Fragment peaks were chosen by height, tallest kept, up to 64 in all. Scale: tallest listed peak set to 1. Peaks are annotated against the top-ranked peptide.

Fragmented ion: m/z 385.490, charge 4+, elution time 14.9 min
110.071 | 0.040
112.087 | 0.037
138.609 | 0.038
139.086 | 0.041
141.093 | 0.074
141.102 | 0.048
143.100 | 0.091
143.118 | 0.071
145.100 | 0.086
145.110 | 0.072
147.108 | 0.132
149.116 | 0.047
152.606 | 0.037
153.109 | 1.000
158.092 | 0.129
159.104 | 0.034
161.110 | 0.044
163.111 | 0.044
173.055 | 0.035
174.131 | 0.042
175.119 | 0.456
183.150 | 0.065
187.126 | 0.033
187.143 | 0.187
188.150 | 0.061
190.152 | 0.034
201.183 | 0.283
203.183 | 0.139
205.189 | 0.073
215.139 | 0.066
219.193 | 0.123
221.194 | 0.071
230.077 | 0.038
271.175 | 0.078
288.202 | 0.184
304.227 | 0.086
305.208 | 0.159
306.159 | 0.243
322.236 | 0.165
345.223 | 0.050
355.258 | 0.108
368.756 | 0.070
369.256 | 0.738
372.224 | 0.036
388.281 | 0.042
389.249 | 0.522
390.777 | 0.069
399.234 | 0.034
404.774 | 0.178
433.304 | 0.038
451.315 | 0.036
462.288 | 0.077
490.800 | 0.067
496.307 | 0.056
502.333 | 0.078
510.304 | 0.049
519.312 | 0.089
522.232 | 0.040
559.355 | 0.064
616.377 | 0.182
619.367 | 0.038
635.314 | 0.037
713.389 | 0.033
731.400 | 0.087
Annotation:
- 175.119: y1
- 288.202: y2
- 389.249: y3
- 502.333: y4
- 559.355: y5
- 616.377: y6
- 731.400: y7
- 369.256: b1++
- 404.774: b2++
- 462.288: b3++
- 490.800: b4++
- 519.312: b5++
- 158.092: y1-NH3
- 271.175: y2-NH3
- 372.224: y3-NH3
- 713.389: y7-H2O
- 510.304: b5-H2O++
- 173.055: int. DG
- 187.143: int. LT-CO
- 215.139: int. LT
- 230.077: int. DGG
- 112.087: immonium R-NH3
Plausible peptides:
- (+304.21)-K(+304.21)ADGGLTLR (99%)
PTMs: an iTRAQ 8-plex tag on the N-terminus and an iTRAQ 8-plex tag on K1 | Elemental formula: C53[13C]14H119N19[15N]2O19 | Calculated monoisotopic mass: 1537.9401 Da | Matched intensity: 45% | Cleavages seen: 8 of 8 | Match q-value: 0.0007 | Stretches of unproven order: none

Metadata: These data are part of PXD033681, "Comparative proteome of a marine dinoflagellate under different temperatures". The sample was prepared from Prorocentrum donghaiense. The enzyme used for digestion was trypsin. The instrument in this experiment was Q Exactive; ions were fragmented by HCD.